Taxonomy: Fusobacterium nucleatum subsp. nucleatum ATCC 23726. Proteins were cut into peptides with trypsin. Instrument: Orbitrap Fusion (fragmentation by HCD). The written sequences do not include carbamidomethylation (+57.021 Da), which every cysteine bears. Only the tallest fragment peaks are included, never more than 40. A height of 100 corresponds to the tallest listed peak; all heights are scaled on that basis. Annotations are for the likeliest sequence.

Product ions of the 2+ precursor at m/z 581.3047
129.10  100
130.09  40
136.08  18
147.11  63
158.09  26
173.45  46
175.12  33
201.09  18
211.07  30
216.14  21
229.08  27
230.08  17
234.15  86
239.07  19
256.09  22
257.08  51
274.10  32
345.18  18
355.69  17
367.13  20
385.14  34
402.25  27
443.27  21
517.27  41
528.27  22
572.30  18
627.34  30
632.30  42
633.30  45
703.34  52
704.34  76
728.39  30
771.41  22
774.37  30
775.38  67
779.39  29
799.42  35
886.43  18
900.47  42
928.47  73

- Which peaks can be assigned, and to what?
  - 147.11: y1
- 234.15: y2
- 528.27: b4
- 627.34: b5
- 728.39: b6
- 799.42: b7
- 928.47: b8
- 129.10: y1-H2O
- 130.09: y1-NH3
- 216.14: y2-H2O
- 345.18: y3-H2O
- 355.69: b6-H2O++
- 900.47: a8
- 572.30: precursor-H2O++

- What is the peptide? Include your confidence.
    RNWAVTAESK (confidence 99%)